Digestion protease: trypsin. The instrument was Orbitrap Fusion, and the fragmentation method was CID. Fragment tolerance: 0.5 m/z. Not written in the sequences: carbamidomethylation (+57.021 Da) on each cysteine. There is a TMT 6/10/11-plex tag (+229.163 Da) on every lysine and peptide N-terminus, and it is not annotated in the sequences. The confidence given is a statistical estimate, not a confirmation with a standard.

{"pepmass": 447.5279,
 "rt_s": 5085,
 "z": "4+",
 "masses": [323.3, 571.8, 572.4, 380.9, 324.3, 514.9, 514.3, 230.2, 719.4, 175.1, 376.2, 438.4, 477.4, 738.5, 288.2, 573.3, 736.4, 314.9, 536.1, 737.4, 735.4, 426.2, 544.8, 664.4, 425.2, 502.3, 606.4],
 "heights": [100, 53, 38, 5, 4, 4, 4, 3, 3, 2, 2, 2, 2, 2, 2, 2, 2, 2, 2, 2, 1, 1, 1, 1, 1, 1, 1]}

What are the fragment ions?
376.2 (y1 +K), 323.3 (y3(2+) +LR), 380.9 (y4(2+) +D), 438.4 (y5(2+) +D), 572.4 (b3 +RVS), 571.8 (b9(2+)), 573.3 (b3 13C)

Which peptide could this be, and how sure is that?
1. RVSLVGADDLRK - 0.99

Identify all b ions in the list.
b3 and b9.

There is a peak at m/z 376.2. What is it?
m/z 376.2 = y1; the last residue (K), charge 1+.

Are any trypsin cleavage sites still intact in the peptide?
2, located after R1 and R11.

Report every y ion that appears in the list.
y1, y3, y4 and y5.